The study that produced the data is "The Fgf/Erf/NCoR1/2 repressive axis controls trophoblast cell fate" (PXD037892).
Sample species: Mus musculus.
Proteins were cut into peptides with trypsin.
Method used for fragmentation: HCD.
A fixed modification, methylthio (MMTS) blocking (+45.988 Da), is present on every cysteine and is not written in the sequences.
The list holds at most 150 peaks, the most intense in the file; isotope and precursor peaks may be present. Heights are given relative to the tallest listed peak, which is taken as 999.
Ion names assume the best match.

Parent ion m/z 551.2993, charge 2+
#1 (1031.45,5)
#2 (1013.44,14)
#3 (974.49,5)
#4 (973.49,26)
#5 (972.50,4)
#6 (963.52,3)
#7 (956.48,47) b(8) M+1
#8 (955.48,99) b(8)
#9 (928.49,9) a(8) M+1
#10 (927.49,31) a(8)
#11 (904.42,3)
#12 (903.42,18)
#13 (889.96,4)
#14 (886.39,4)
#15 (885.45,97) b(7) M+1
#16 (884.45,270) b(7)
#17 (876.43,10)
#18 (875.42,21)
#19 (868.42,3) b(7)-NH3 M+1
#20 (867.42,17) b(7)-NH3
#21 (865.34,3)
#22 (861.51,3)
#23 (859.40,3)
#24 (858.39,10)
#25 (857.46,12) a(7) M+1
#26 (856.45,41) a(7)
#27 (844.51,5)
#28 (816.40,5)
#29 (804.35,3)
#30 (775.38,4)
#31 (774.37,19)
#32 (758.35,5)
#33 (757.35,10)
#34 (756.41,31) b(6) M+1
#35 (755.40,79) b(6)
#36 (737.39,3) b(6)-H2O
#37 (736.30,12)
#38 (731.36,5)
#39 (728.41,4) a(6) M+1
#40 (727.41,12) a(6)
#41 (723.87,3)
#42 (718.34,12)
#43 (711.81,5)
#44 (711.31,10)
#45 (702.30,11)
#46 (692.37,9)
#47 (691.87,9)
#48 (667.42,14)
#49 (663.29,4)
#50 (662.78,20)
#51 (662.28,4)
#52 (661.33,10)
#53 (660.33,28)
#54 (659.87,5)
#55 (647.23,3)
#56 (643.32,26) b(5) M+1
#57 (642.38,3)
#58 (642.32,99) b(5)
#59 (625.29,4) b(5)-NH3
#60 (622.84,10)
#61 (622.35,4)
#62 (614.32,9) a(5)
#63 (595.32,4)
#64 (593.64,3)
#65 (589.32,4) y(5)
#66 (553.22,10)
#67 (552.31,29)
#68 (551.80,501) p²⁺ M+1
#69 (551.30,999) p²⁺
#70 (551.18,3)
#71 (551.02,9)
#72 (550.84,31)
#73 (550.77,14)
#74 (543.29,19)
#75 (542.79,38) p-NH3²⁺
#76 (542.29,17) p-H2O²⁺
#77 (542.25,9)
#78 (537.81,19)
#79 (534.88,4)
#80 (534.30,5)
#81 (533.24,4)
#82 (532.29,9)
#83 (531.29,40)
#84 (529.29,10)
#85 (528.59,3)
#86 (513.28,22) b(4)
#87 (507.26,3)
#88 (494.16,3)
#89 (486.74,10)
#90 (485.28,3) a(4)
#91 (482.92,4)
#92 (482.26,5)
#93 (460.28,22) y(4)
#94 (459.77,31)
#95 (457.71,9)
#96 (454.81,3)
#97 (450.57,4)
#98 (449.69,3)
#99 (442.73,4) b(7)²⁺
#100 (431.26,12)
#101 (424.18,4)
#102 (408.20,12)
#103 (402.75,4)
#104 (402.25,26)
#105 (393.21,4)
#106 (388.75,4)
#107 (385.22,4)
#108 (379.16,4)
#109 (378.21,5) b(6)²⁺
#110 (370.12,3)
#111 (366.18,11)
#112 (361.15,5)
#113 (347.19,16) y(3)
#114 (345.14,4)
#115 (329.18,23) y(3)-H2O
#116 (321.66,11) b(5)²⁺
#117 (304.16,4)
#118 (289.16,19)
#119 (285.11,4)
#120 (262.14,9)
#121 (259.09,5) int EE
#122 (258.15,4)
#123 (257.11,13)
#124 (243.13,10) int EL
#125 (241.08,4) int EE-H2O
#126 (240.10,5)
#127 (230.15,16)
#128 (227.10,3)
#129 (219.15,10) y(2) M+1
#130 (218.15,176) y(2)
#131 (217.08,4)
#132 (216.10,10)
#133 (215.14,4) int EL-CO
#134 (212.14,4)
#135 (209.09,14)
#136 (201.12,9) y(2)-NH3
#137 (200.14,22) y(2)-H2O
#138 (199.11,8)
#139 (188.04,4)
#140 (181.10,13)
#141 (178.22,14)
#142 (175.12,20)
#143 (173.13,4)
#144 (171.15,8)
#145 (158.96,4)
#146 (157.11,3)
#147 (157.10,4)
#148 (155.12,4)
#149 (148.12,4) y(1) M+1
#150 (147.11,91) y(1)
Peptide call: RLNEELEAK - high, 95%
Calculated monoisotopic mass: 1100.5826 Da; Backbone bonds with an ion: 5 of 8; Source protein: Testis-expressed protein 9 (Tex9, Q9D845); Neutral mass: 1100.584 Da; Residues the ladder does not order: R1-E4